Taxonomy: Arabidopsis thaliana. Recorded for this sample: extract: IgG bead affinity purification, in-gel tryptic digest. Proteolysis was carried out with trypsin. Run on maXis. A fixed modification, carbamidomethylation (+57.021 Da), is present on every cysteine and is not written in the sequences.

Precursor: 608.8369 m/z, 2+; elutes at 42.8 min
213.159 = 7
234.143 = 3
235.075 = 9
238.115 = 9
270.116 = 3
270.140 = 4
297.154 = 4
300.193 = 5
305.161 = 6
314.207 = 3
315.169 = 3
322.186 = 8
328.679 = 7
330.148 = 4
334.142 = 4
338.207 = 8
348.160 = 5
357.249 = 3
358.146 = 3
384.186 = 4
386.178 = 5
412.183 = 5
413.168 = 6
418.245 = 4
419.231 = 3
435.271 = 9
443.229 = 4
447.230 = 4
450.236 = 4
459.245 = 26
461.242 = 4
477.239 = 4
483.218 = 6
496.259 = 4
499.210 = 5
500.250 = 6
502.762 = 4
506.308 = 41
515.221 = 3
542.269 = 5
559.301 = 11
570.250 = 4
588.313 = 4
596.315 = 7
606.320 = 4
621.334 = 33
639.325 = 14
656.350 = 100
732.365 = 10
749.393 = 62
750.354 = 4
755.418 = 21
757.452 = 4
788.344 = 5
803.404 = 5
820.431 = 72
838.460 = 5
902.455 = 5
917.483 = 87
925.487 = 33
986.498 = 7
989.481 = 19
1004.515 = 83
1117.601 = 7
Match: VLSPAQDALFR
Confidence: 99%
PTMs: none
Chemical formula: C55H89N15O16
Theoretical neutral mass: 1215.6612 Da
Neutral mass: 1215.659 Da
Identified fragments: 917.483: y8, 1004.515: y9, 820.431: y7, 749.393: y6, 506.308: y4, 621.334: y5, 459.245: y8(2+), 559.301: y10(2+), 732.365: y6-NH3, 435.271: y3, 322.186: y2, 1117.601: y10, 213.159: b2, 986.498: y9-H2O, 483.218: internal-PAQDA, 305.161: y2-NH3, 803.404: y7-NH3, 412.183: internal-PAQD, 300.193: b3, 418.245: y3-NH3, 384.186: internal-SPAQ, 297.154: internal-PAQ, 450.236: y8-H2O(2+), 502.762: y9(2+)
Probably mixed in: ILSM[Oxidation]VPPWTR (2+, m/z 608.33): 314.207: b3, 461.242: b4, 656.350: y5, 755.418: y6, 902.455: y7, 989.481: y8